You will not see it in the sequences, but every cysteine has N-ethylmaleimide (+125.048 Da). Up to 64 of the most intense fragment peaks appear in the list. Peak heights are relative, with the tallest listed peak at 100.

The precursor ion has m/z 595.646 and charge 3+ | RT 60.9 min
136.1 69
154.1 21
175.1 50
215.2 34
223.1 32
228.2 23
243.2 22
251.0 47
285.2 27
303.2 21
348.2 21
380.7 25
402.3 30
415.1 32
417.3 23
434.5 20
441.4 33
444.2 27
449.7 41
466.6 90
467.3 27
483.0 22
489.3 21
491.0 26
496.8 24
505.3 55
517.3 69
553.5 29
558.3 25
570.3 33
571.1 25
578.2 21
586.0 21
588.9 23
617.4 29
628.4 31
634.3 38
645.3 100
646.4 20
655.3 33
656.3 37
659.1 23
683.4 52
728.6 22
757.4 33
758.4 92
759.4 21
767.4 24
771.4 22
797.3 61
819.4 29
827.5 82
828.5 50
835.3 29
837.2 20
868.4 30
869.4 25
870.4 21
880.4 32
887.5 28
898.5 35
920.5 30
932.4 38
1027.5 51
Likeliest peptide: [Acetyl]-RNLGSINTELQDVQR 60%
Matched peaks:
175.1 y1
285.2 a2 or y2-H2O
303.2 y2
402.3 y3
444.2 y7++
449.7 b8++
517.3 y4
570.3 b5
645.3 y5
646.4 y5 M+1
683.4 b6
758.4 y6
759.4 y6 M+1
797.3 b7
887.5 y7
898.5 b8
1027.5 b9

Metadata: Species in the dataset: Homo sapiens and Mus musculus. Proteins were cut into peptides with trypsin. Spectra from Orbitrap Fusion Lumos, fragmentation method HCD. The fragment scans are low resolution (about ±0.5 m/z).